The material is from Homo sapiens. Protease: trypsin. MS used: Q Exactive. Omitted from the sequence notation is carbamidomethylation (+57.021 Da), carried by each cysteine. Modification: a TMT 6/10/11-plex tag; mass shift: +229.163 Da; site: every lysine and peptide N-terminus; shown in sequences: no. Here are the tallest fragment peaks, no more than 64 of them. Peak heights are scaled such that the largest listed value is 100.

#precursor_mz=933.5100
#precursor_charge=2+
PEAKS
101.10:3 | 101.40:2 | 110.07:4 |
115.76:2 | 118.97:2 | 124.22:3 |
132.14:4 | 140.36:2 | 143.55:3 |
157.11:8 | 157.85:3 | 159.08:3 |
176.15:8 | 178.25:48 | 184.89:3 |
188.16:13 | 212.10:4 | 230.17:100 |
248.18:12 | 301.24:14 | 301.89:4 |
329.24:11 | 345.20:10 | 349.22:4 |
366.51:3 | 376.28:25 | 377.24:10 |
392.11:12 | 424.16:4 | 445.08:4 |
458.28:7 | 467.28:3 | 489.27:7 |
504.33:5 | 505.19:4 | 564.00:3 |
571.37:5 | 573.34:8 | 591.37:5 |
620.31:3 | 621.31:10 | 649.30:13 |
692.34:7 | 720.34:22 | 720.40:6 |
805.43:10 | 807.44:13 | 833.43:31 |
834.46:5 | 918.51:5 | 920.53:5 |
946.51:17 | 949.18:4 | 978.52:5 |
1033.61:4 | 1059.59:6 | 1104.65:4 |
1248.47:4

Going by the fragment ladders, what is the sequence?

The uncharged mass of the precursor at m/z 933.5100 (2+) is 1865.005 Da.

With water plus a proton (19.018) as the starting point, the y ladder from the C-terminus reads:
y1 376.28: +357.26 = K(+229.16)
y2 504.33: +128.05 = Q
y3 591.37: +87.04 = S
y4 720.40: +129.03 = E
y5 807.44: +87.04 = S
y6 920.53: +113.09 = L/I
y7 1033.61: +113.08 = L/I
Final y -> MH+: 832.40 = an unread stretch

b series, N-terminal residue first, counted from a proton (1.007):
b1 329.24: +328.23 = V with the terminal +229.16
b2 489.27: +160.03 = C(+57.02)
b3 649.30: +160.03 = C(+57.02)
b4 720.34: +71.04 = A
b5 833.43: +113.09 = L/I
b6 946.51: +113.08 = L/I
b7 1059.59: +113.08 = L/I

The matching sequence is VCCALLISESQK, which has a calculated mass of 1865.016 Da. The ladders do not distinguish L from I.

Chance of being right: 90%
Identified fragments: 230.17 -> tag ion, 301.24 -> a1, 329.24 -> b1, 376.28 -> y1, 392.11 -> internal CCA, 489.27 -> b2, 504.33 -> y2, 505.19 -> internal CCAL, 591.37 -> y3, 621.31 -> a3, 649.30 -> b3, 692.34 -> a4, 720.34 -> b4, 720.40 -> y4, 805.43 -> a5, 807.44 -> y5, 833.43 -> b5, 918.51 -> a6, 920.53 -> y6, 946.51 -> b6, 1033.61 -> y7, 1059.59 -> b7